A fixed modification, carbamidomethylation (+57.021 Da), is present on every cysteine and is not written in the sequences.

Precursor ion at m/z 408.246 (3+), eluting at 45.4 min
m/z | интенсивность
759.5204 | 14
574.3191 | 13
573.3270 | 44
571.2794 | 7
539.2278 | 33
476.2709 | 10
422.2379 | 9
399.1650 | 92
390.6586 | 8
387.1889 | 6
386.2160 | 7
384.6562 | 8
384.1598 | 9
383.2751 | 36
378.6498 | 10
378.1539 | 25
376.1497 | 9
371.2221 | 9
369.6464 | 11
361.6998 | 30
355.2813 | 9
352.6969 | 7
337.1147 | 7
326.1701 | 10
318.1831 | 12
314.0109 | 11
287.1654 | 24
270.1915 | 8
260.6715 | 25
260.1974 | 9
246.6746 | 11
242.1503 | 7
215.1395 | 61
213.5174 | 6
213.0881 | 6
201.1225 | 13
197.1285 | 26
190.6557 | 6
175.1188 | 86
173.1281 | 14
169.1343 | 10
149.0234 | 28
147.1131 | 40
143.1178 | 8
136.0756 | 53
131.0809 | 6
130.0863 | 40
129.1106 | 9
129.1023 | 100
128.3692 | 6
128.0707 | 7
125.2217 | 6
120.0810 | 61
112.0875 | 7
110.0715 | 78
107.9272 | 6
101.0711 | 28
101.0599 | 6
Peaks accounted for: y1 +K = 147.11; y2 +L = 260.20; b2 +RI = 270.19; b3 +I = 383.28; b4++ +H = 260.67; b5++ +D = 318.18; b6++ +S = 361.70; y1-H2O = 129.10; y1-NH3 = 130.09; y3-NH3 = 371.22; b6-H2O++ = 352.70; a3 = 355.28; immonium Q = 101.07; immonium H = 110.07; immonium R-NH3 = 112.09
Hits:
* RIIHDSLQLK | very strong, 99%
Mods: none; Elemental formula: C54H95N17O15; Explained intensity: 35%; Backbone bonds with an ion: 7 of 9; Protein match: RNA N(6)-adenosine-methyltransferase METTL16 (Mettl16, Q9CQG2); Protein positions: 230-239; Taxon: Mus musculus

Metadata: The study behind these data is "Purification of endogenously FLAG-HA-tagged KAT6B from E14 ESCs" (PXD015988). The sample derives from Mus musculus. Experimental condition: strain: E14 embryonic stem cells; material: nuclear extract; genotype: endogenous N-terminal FLAG-HA-tagged Kat6b; treatment: FLAG affinity purification, bait KAT6B; extract: anti-FLAG pull-down eluate, in-gel trypsin digest. Enzyme used for proteolysis: trypsin. How were the spectra acquired? On Orbitrap Fusion Lumos, using HCD.